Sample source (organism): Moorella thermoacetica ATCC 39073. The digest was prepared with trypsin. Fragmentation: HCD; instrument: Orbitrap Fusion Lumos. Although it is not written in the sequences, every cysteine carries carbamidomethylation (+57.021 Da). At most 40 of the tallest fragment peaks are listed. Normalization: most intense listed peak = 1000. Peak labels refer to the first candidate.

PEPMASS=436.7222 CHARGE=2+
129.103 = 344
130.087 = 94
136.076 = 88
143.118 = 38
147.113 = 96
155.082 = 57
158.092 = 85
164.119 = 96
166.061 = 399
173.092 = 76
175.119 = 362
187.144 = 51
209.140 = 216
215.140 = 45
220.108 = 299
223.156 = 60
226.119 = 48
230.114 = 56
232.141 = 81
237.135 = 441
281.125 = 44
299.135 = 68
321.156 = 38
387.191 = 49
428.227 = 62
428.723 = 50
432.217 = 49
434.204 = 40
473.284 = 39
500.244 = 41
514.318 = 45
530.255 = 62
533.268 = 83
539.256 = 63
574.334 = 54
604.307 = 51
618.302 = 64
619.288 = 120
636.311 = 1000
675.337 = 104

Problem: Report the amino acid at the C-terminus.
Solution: Arginine, symbol R.

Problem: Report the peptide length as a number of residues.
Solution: Peptide length = 7 residues.

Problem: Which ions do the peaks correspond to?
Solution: 175.119 (y1 +R) | 539.256 (y4 +SNY) | 636.311 (y5 +P) | 387.191 (y6^2+ +H) | 237.135 (b2 +VH) | 158.092 (y1-17) | 321.156 (y2-17) | 618.302 (y5-18) | 619.288 (y5-17) | 209.140 (a2) | 281.125 (int. PSN-18) | 299.135 (int. PSN) | 136.076 (imm(Y))

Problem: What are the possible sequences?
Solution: VHPSNYR
Posterior probability: 98%

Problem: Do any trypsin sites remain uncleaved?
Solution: No missed cleavages.

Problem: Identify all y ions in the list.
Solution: y1, y4, y5 and y6.